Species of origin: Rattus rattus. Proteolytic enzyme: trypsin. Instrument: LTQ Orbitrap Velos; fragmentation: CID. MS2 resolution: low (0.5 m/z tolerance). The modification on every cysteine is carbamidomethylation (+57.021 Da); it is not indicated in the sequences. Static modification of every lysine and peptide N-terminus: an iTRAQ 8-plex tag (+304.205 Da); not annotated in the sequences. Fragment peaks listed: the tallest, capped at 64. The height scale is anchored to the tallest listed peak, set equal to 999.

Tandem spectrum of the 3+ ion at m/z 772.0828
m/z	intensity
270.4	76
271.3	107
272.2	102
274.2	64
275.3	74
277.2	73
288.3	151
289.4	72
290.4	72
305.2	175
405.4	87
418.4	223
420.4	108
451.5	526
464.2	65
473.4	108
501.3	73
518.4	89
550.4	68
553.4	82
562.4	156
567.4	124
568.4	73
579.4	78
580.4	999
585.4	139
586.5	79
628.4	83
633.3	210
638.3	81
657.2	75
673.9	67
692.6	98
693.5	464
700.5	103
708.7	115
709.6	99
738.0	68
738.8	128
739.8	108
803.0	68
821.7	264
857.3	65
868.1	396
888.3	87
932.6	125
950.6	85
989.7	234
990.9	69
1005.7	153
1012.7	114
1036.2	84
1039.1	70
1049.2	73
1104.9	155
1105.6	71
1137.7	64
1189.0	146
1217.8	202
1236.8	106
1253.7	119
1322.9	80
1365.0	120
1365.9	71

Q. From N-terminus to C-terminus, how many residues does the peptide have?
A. Peptide length = 14 residues.

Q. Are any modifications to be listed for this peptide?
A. Yes, the following: oxidation on M9.

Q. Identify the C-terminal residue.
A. K (lysine).

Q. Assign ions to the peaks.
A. y1 +K 451.5 | y2 +E 580.4 | y3 +L 693.5 | y4 +Q 821.7 | y5 +E 950.6 | b1 +L 418.4 | b6 989.7 | b8 +DL 1217.8 | b12++ 868.1 | y2-H2O 562.4 | b9-H2O++ 673.9 | b13++ or y5-H2O 932.6 | b6 13C 990.9

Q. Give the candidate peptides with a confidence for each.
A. LTNENLDLM(ox)EQLEK
ID confidence: firm

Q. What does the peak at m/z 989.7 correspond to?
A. The peak at m/z 989.7 comes from b6, that is, the first 6 residues (LTNENL), charge 1+.

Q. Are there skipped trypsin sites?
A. None were missed.